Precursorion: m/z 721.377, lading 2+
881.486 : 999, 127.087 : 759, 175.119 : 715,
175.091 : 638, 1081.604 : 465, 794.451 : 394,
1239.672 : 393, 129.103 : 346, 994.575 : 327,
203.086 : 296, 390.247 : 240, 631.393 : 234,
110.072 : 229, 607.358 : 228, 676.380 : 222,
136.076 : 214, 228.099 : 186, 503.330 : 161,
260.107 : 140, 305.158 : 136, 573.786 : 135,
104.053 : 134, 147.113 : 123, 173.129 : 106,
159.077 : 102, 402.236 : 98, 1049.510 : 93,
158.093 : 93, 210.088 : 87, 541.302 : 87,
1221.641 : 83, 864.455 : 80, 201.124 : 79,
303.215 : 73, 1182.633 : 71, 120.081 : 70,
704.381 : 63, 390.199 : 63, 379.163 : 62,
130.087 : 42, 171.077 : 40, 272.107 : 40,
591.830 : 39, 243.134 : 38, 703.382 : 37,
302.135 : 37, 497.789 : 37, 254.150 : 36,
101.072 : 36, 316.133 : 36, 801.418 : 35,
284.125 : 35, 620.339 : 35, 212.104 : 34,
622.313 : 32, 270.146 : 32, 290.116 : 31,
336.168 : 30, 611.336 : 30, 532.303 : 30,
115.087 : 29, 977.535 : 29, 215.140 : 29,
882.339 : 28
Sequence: AMGTSLSYQISKR
Assignment confidence: secure
Could also be: none found
Chemical formula: C61H104N18O20S; Intensity explained: 64%; Backbone bonds with an ion: 11 of 12; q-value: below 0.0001; Source protein: Glutamate synthase [NADH] (en(am)-2, V5IN94); Species: Neurospora crassa; Precursor neutral mass: 1440.739 Da; Residues the ladder does not order: A1-M2
Peak identities: 881.486 [y7]; 175.119 [y1]; 175.091 [a2]; 1081.604 [y9]; 794.451 [y6]; 1239.672 [y11]; 994.575 [y8]; 203.086 [b2]; 390.247 [y3]; 631.393 [y5]; 136.076 [Imm-Y]; 503.330 [y4]; 260.107 [b3]; 104.053 [Imm-M]; 173.129 [internal SL-CO]; 159.077 [internal GT]; 158.093 [y1-NH3]; 541.302 [y9^2]; 864.455 [y7-NH3]; 201.124 [internal SL]; 303.215 [y2]; 379.163 [internal SYQ]; 272.107 [internal MGT-H2O]; 591.830 [y10^2]; 497.789 [y8^2]; 101.072 [Imm-Q]; 620.339 [y11^2]; 290.116 [internal MGT]; 611.336 [y11-H2O^2]; 532.303 [y9-H2O^2]; 977.535 [y8-NH3]

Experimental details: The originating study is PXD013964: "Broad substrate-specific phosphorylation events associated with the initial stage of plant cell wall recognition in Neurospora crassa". Species sampled: Neurospora crassa. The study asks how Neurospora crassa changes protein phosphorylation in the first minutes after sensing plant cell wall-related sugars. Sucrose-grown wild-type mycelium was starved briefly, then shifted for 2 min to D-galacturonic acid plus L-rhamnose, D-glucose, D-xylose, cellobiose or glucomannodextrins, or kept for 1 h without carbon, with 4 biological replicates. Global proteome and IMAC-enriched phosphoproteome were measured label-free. Conditions of this sample: strain: FGSC 2489; genotype: wild type; medium: Vogel's salts, pre-grown on 2% sucrose; treatment: D-xylose; dose: 2 mM; time: 2 minute. Digestion of the proteins employed trypsin. The mass spectrometer was Q Exactive.